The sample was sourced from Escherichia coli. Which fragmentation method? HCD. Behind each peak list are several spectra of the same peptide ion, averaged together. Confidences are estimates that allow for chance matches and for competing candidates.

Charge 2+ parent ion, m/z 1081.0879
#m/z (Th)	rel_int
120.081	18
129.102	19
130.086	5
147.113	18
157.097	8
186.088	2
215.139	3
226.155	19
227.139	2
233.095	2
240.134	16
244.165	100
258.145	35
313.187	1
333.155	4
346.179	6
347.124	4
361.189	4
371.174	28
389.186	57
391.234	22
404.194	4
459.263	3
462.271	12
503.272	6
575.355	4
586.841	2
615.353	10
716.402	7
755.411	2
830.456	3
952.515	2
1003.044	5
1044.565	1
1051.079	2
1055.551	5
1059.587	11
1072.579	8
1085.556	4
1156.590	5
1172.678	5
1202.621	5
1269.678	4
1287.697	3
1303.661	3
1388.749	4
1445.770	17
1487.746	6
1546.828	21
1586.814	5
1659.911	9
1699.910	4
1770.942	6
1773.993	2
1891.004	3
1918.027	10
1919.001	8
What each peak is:
mz,ion
244.17,y2
389.19,b3
258.15,b2
371.17,b3-H2O
391.23,y3
1546.83,y14
129.10,a1
226.16,y2-H2O
147.11,y1
120.08,immonium F
1445.77,y13
240.13,b2-H2O
462.27,y4
615.35,b5
1659.91,y15
1072.58,prec-NH3^2
157.10,b1
716.40,b6
1487.75,b13
1770.94,b16
346.18,internal TML
1172.68,y10
130.09,y1-NH3
1586.81,b14
1003.04,y18^2
1388.75,y12
1699.91,b15
361.19,a3
575.36,y5
830.46,y15^2
459.26,internal TMLL
1287.70,y11
215.14,internal LT
952.52,y17^2
586.84,y10^2
227.14,y2-NH3
755.41,b7-H2O
233.10,internal TM
Candidate: [+43.0058]-LTMLLTGTDNIRDVIAFPK
P(correct): 99%
Mods: carbamylation on the N-terminus
Molecular formula: C96H161N25O29S
Bond coverage: 15 of 18
Species: Escherichia coli